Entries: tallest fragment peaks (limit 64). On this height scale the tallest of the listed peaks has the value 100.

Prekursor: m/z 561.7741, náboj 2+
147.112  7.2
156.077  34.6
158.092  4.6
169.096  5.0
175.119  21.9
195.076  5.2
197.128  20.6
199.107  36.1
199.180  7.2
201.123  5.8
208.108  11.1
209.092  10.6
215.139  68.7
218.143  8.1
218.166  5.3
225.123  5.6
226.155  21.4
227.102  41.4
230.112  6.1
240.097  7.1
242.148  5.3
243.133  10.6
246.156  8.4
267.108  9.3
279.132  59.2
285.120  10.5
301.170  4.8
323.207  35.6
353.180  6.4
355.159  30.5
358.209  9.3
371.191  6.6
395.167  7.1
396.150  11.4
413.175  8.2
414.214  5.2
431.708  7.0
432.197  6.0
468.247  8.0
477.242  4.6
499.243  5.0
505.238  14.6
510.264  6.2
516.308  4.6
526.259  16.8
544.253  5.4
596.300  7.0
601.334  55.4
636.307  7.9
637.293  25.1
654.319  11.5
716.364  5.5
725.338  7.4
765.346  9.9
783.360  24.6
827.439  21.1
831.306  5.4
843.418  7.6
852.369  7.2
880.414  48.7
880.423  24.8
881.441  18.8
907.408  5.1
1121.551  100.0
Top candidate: ELPEQLQEH
Chance of being right: 0.99
Other candidates: none found
Mods: none | Elemental formula: C48H75N13O18 | Theoretical neutral mass: 1121.5353 Da | Matched intensity: 37% | Bond coverage: 7 of 8 | Taxon: Homo sapiens | Precursor neutral mass: 1121.534 Da
Matched peaks: 156.077: y1 | 215.139: a2 | 225.123: b2-H2O | 243.133: b2 | 267.108: y2-H2O | 285.120: y2 | 353.180: int. EQL-H2O | 355.159: int. PEQ | 371.191: int. EQL | 395.167: y3-H2O | 396.150: y3-NH3 | 413.175: y3 | 431.708: y7-H2O++ | 432.197: y7-NH3++ | 468.247: int. LPEQ | 526.259: y4 | 596.300: int. PEQLQ | 636.307: y5-H2O | 637.293: y5-NH3 | 654.319: y5 | 765.346: y6-H2O | 783.360: y6 | 880.414: y7

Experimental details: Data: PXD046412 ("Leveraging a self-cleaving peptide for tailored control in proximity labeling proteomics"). Taxon: Homo sapiens. The sample: material: cells; extract: streptavidin pull-down of biotinylated proteins. Protein digestion was performed with trypsin. What were the spectra measured on? Q Exactive HF. Fragment peaks have been charge-reduced to 1+ wherever their charge could be determined.